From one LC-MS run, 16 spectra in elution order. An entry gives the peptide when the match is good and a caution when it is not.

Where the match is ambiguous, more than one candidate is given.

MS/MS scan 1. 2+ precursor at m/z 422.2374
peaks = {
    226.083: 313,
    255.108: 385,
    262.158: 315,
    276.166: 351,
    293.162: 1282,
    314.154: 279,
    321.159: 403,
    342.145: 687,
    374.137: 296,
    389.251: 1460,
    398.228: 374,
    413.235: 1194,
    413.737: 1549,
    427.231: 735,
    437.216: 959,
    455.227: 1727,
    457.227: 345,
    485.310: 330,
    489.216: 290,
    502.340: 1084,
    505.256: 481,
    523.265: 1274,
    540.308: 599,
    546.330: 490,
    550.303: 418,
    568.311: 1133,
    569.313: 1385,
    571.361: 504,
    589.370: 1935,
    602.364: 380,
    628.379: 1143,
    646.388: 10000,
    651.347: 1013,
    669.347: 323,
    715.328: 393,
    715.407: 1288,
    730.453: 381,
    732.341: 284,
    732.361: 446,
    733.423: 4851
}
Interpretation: QS(-h2o)GSLLTR
Confidence: moderate, 80%
Marked peaks:
255.108 → b3
276.166 → y2
342.145 → b4
389.251 → y3
413.235 → p-H2O++
427.231 → a5
437.216 → b5-H2O
455.227 → b5
485.310 → y4-NH3
502.340 → y4
550.303 → b6-H2O
568.311 → b6
571.361 → y5-H2O
589.370 → y5
628.379 → y6-H2O
646.388 → y6
651.347 → b7-H2O
669.347 → b7
715.407 → y7

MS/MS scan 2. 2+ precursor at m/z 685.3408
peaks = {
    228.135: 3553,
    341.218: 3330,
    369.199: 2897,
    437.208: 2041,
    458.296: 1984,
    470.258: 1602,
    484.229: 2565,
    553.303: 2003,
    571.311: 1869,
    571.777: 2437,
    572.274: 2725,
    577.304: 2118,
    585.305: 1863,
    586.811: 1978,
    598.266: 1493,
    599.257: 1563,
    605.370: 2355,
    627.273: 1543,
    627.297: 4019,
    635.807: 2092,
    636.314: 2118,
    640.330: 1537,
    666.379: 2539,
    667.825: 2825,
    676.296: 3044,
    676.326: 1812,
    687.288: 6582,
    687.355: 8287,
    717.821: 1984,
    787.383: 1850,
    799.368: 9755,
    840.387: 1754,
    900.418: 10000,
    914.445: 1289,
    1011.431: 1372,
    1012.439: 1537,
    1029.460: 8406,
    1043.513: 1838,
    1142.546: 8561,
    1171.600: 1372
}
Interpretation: unassigned

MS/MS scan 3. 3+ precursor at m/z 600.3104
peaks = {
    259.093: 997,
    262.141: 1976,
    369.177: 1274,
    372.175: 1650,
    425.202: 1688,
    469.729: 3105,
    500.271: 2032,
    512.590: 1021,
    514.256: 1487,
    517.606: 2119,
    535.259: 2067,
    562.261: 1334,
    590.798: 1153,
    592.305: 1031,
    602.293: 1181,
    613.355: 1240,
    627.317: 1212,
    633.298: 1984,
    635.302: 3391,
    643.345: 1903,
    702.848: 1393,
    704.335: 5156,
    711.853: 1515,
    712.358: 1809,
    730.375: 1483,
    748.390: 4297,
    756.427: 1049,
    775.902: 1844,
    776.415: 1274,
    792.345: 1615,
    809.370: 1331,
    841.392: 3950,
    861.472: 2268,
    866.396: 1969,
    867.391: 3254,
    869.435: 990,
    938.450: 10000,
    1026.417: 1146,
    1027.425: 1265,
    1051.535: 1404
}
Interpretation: FAREEIIPHAAHYDK isolated at M+2
Confidence: very high, 99%
Modifications: none | Intensity explained: 46% | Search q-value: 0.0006
Marked peaks:
259.093 → int(EE)
262.141 → y2
372.175 → int(EEI)
425.202 → y3
469.729 → y8++
562.261 → y4
633.298 → b5
702.848 → y12-H2O++
704.335 → y6
711.853 → y12++
712.358 → y12++ M+1
841.392 → y7
938.450 → y8
1051.535 → y9

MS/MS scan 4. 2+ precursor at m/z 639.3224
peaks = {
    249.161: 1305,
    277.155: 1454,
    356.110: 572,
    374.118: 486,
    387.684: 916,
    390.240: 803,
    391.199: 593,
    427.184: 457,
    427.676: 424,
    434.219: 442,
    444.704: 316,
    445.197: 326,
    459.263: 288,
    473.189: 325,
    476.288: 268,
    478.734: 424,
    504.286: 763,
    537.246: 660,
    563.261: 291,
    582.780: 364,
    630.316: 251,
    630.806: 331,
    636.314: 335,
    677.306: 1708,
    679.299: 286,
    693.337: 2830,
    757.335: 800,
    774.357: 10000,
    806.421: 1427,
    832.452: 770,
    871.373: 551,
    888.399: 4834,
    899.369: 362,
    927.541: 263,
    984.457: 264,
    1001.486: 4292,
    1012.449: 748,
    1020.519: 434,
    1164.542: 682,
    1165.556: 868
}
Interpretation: unidentified

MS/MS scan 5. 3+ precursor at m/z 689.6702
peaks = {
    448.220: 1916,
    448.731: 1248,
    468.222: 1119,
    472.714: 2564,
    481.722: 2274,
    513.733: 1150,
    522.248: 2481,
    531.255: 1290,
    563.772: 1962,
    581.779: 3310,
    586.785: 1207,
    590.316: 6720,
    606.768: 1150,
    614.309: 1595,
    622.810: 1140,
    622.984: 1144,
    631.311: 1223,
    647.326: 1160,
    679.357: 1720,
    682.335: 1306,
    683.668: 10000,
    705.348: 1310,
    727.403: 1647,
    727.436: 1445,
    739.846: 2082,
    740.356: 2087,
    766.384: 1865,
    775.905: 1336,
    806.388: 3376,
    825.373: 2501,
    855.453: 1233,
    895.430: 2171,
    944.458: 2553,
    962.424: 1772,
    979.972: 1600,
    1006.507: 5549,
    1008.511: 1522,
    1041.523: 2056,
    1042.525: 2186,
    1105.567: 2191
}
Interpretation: KHQDAVSEMGEQIDQLQ(-nh3)K
Confidence: very low, 20%
Other possibilities: KHQDAVSEMGEQIDQ(-nh3)LQK - very low, 20%
Marked peaks, assuming the first:
448.220 → b8++
513.733 → b9++
586.785 → y10++
606.768 → b11++
614.309 → y5
679.357 → b6
683.668 → p-H2O+++
727.403 → y6
766.384 → b7
855.453 → y7
895.430 → b8
1041.523 → y9
1042.525 → y9 M+1

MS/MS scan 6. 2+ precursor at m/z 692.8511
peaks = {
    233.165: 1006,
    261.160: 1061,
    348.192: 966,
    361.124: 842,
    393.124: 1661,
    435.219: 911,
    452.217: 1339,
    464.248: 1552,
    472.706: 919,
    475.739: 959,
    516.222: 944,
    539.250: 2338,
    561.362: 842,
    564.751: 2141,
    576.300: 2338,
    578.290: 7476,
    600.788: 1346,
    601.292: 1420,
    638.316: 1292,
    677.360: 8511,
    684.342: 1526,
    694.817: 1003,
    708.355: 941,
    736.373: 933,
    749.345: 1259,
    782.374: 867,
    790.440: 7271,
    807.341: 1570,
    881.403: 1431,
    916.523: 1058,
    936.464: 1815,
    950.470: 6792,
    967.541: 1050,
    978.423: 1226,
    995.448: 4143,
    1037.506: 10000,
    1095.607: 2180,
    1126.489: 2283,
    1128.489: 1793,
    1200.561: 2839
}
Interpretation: ALYSC(cam)LVNSTSR(me)
Confidence: high, 85%
Modifications: carbamidomethylation on C5 and methylation on R12 | Error: +4.3 ppm | Intensity explained: 56% | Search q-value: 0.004
Marked peaks:
348.192 → b3
435.219 → b4
464.248 → y4
475.739 → y8++
578.290 → y5
600.788 → y10++
601.292 → y10++ M+1
677.360 → y6
684.342 → p-NH3++
790.440 → y7
950.470 → y8
1037.506 → y9
1200.561 → y10

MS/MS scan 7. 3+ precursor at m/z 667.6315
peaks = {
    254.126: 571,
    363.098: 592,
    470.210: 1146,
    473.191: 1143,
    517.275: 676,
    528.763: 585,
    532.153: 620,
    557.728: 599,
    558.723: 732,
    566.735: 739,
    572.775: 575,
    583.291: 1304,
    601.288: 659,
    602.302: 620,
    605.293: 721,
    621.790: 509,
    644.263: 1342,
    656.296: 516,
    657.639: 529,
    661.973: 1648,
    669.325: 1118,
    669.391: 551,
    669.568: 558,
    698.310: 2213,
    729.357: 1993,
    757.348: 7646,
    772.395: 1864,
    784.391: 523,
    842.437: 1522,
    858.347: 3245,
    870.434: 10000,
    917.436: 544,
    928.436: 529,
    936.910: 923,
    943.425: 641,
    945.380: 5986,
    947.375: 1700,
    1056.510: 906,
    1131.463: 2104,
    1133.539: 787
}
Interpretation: not identified

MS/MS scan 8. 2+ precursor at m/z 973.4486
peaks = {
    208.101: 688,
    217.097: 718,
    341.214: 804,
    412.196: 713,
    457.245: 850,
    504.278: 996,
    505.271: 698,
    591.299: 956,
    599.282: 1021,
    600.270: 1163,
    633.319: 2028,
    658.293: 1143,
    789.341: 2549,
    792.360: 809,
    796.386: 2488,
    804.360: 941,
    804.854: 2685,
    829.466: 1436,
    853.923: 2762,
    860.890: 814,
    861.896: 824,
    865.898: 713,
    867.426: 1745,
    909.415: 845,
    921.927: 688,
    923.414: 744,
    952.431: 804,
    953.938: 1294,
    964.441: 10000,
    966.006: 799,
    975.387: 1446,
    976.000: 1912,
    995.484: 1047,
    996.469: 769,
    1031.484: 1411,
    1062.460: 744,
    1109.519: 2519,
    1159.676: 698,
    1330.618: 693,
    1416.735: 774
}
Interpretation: QPLYN(deam)GYNQAYEESIR
Confidence: high, 95%
Modifications: deamidation on N5 | Error: -1.4 ppm | Intensity explained: 46% | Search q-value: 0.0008
Marked peaks:
504.278 → y4
599.282 → b5-H2O
600.270 → b5-NH3
633.319 → y5
796.386 → y6
804.360 → y13++
860.890 → y14++
867.426 → y7
909.415 → y15++
964.441 → p-H2O++
995.484 → y8
1062.460 → b9-NH3
1109.519 → y9

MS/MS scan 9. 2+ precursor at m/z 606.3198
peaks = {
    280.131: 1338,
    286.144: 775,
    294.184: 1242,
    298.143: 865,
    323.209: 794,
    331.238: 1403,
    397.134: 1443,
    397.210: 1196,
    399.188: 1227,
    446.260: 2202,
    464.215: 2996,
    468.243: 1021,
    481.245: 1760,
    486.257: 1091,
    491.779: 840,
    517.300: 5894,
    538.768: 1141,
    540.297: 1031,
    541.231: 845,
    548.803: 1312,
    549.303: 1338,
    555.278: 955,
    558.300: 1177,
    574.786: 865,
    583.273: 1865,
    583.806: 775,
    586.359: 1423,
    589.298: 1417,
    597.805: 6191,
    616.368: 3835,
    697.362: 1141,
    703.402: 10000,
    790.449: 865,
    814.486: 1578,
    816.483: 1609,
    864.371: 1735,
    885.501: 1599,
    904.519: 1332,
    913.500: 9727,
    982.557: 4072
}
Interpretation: DNPS(-h2o)LSVADIAK
Confidence: high, 90%
Modifications: dehydration on S4 | Error: +4.7 ppm | Intensity explained: 51% | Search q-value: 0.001
Marked peaks:
331.238 → y3
446.260 → y4
491.779 → y10++
517.300 → y5
540.297 → y11-NH3++
548.803 → y11++
549.303 → y11++ M+1
597.805 → p-NH3++
616.368 → y6
703.402 → y7
816.483 → y8
864.371 → b9-NH3
885.501 → y9
982.557 → y10

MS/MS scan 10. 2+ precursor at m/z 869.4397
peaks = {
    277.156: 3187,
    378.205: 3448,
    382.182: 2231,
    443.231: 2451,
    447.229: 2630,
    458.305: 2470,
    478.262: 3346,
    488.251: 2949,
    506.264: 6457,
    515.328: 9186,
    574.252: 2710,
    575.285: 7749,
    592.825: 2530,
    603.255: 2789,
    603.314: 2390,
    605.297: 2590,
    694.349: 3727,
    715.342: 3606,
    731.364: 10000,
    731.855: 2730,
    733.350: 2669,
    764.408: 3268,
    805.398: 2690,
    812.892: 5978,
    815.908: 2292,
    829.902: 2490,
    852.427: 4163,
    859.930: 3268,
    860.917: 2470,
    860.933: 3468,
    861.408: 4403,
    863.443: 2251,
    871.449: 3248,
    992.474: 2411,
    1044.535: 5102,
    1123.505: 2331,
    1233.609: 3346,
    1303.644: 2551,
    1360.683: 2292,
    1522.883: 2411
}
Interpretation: LYTGASTGDELDGVLAR
Confidence: very high, 99%
Modifications: none | Error: +3.9 ppm | Intensity explained: 49% | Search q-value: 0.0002
Marked peaks:
277.156 → b2
378.205 → b3
458.305 → y4
488.251 → b5-H2O
506.264 → b5
515.328 → y5
575.285 → b6-H2O
694.349 → b7
731.364 → y15++
733.350 → b8-H2O
812.892 → y16++
860.917 → p-NH3++
1044.535 → y10
1303.644 → y13
1360.683 → y14

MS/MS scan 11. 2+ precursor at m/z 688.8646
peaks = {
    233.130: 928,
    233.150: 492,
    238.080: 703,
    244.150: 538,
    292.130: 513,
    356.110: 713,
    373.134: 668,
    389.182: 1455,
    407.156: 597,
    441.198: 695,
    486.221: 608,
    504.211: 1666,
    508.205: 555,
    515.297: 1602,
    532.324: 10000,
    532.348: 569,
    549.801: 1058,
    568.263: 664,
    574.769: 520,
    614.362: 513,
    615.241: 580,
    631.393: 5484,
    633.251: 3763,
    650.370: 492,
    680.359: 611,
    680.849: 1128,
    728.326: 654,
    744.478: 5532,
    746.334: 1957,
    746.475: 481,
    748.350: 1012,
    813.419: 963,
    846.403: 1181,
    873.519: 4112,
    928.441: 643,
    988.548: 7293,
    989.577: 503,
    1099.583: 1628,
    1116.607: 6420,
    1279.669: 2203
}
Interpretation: PYQDEIVPIFR
Confidence: very high, 99%
Modifications: none | Error: +0.8 ppm | Intensity explained: 83% | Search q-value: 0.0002
Marked peaks:
233.130 → a2
292.130 → int(YQ)
373.134 → int(QDE)
389.182 → b3
407.156 → int(YQD)
486.221 → int(QDEI)
504.211 → b4
515.297 → y4-NH3
532.324 → y4
549.801 → y9-H2O++
614.362 → y5-NH3
615.241 → b5-H2O
631.393 → y5
633.251 → b5
680.359 → p-NH3++
728.326 → b6-H2O
744.478 → y6
746.334 → b6
873.519 → y7
988.548 → y8
1099.583 → y9-NH3
1116.607 → y9
1279.669 → y10

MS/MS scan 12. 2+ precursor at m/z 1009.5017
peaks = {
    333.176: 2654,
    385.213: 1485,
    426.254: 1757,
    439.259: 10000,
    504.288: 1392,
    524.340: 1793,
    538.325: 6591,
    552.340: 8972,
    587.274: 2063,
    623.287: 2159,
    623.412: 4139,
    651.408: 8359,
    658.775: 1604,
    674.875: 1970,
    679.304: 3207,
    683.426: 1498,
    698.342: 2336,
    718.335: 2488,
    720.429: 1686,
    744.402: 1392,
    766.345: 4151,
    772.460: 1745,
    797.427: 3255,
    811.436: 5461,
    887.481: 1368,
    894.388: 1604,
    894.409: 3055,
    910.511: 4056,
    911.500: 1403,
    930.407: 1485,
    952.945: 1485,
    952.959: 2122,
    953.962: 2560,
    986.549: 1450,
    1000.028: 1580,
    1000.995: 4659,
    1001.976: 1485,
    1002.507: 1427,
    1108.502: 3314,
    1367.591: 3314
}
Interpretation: no reliable match

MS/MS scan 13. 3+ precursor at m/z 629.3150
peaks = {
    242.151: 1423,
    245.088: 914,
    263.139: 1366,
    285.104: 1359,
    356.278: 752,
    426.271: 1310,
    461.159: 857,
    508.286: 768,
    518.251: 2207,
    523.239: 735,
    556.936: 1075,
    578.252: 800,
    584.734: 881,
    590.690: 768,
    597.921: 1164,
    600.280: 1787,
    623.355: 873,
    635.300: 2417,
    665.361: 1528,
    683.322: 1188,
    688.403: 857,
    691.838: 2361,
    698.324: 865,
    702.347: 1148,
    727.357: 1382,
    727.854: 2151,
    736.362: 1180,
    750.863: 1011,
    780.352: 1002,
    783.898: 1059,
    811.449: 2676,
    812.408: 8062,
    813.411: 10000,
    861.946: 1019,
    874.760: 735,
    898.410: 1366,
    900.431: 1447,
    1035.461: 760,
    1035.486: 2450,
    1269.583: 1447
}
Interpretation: none found

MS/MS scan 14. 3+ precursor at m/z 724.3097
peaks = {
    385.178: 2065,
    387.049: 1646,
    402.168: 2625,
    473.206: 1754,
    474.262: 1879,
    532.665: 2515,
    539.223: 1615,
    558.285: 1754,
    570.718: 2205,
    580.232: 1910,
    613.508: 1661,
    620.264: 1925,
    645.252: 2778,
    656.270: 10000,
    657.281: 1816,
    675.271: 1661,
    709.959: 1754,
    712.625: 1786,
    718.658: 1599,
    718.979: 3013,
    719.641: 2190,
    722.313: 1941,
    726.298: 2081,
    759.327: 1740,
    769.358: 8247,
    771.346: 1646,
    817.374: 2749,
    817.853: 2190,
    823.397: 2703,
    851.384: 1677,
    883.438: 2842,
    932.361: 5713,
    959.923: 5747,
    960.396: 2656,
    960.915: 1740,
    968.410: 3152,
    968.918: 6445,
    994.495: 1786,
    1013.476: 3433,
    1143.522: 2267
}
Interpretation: SFSESLQEPEMLIC(cam)DFSK + an aluminium ion in place of three protons (+23.958 Da) (site open)
Confidence: low, 40%
Marked peaks:
385.178 → y6++
656.270 → y5
769.358 → y6
817.374 → y13++
932.361 → b8
959.923 → y16-H2O++
960.396 → y16-NH3++
968.918 → y16++
1013.476 → y8

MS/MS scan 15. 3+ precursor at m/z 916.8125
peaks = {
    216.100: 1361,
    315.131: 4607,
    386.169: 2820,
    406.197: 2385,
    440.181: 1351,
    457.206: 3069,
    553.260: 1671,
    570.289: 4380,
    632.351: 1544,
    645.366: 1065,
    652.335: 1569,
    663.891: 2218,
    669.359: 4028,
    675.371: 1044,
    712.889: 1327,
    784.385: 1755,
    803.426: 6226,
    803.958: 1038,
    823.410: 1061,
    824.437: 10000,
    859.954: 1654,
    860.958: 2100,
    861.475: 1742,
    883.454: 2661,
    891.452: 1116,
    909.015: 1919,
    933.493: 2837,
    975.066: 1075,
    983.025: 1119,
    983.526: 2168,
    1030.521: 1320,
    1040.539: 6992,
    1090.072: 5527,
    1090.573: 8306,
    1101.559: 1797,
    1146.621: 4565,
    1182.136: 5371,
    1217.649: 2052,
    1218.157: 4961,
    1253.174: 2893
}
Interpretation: no confident match

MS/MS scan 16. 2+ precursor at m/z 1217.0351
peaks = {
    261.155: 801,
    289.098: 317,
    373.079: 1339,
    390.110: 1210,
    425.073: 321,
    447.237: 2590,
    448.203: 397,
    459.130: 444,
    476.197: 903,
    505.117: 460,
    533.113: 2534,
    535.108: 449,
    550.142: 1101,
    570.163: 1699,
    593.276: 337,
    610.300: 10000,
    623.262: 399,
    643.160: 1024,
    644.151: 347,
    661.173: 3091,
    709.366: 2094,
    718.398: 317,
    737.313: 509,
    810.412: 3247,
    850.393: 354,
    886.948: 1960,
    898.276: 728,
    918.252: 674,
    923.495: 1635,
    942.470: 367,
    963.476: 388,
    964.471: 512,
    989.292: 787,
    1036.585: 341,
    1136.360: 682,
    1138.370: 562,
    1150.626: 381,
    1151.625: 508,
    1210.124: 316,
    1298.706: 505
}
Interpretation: no reliable match

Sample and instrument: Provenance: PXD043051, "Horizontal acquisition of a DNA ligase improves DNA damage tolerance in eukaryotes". Species sampled: Adineta vaga. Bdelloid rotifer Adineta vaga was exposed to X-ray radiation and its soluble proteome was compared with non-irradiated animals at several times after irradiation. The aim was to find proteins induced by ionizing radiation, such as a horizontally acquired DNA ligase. The digestion used trypsin. Acquired on timsTOF Pro.